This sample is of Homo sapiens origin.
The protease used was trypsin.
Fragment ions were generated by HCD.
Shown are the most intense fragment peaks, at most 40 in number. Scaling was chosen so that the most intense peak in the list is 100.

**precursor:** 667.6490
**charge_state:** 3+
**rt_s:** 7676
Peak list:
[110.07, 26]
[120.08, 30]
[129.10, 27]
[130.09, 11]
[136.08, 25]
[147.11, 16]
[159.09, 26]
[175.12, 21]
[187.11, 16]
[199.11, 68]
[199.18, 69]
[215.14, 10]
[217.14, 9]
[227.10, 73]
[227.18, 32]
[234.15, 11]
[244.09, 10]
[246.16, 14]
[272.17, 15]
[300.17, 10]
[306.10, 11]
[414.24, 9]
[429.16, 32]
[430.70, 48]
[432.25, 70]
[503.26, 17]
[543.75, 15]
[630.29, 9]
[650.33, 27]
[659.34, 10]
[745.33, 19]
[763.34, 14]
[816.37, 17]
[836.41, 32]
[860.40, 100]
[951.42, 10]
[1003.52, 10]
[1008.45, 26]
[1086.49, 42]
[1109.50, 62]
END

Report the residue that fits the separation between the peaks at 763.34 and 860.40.
The residue matching the gap of 97.06 is proline (P), residue mass 97.05.

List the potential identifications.
WLMDGAAAVPEPSEDPTSK
Confidence: 0.99

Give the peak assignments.
y8 860.40 | y4 432.25 | y8++ 430.70 | y10 1086.49 | int. PSED 429.16 | y1-H2O 129.10 | imm W 159.09 | b7 745.33 | b8 816.37 | y1 147.11 | a2 272.17 | y10++ 543.75 | y7 763.34 | y2 234.15 | y1-NH3 130.09 | b2 300.17 | int. DGA 244.09 | y4-H2O 414.24

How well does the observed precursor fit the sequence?
Theoretical m/z 667.6472; mass error +2.7 ppm.

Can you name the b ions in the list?
b2, b7 and b8.